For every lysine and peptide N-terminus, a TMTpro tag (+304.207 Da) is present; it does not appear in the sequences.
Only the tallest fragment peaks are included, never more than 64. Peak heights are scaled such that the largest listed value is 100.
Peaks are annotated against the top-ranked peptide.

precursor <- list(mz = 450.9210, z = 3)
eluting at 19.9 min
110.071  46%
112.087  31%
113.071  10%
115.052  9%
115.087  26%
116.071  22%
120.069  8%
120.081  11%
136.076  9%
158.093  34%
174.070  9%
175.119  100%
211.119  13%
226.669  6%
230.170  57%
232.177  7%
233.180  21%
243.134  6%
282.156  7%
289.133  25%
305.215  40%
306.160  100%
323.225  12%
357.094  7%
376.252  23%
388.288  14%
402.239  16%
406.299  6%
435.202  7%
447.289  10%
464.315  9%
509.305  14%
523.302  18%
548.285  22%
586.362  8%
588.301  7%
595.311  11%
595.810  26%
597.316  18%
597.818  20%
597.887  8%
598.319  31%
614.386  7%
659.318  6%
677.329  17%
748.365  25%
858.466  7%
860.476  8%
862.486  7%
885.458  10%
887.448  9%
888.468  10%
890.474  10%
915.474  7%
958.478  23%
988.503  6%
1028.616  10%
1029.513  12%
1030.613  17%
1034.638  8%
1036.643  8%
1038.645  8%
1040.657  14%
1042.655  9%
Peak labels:
  112.09 immonium R-NH3
  158.09 y1-NH3
  175.12 y1
  289.13 y2-NH3
  305.22 cleaved tag
  306.16 y2
  376.25 b1
  402.24 b5(2+)
  435.20 y3
  447.29 b2
  523.30 b7(2+)
  548.29 y4
  586.36 b3-NH3
  659.32 y5-H2O
  677.33 y5
  748.37 y6
  887.45 y7-NH3
  958.48 y8-NH3
Top hit: AARAELEMR (99%)
Theoretical neutral mass: 1349.7410 Da | Bond coverage: 8 of 8 | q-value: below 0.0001 | Protein: Nuclear mitotic apparatus protein 1 (NUMA1, Q14980) | Protein positions: 1025-1033 | Taxon: Homo sapiens | Observed mass: 1349.741 Da

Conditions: Source organism: Homo sapiens. For digestion, trypsin was used. The instrument in this experiment was Orbitrap Exploris 480; ions were fragmented by HCD.